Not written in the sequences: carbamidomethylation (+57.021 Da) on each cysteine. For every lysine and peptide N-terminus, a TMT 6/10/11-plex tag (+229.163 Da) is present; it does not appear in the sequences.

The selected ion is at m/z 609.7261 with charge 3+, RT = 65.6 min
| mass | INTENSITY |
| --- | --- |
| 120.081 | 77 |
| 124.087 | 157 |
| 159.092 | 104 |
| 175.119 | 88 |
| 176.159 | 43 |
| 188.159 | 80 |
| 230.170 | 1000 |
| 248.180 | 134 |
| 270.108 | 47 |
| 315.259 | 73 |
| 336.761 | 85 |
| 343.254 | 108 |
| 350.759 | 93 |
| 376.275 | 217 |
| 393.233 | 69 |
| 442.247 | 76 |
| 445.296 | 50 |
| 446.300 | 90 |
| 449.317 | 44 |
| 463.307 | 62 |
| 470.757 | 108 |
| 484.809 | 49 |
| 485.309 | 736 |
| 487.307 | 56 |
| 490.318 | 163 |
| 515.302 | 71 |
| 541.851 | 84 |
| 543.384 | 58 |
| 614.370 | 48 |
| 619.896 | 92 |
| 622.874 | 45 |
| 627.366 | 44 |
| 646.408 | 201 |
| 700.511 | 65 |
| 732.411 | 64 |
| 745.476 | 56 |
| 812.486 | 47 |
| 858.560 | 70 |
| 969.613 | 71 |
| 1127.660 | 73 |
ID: LKPGDLVGVNK - 0.99
Theoretical neutral mass: 1826.1598 Da
Precursor mass error: -1.8 ppm
Intensity explained: 65%
Bond coverage: 8 of 10
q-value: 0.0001
Observed mass: 1826.156 Da
Peaks accounted for: {"y1+": 376.275, "y2+": 490.318, "y4+": 646.408, "y5+": 745.476, "y6+": 858.560, "y9+": 1127.660, "b1+": 343.254, "b2+": 700.511, "b2++": 350.759, "b5+": 969.613, "b5++": 485.309, "b6++": 541.851, "b8++": 619.896, "a1+": 315.259, "PGD internal": 270.108, "KPGD internal": 627.366, "tag ion": 230.170}

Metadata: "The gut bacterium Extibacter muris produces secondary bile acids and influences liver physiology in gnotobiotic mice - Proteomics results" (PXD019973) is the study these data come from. Sample organism: Mus musculus. Digest: trypsin. Note that the instrument was Q Exactive HF.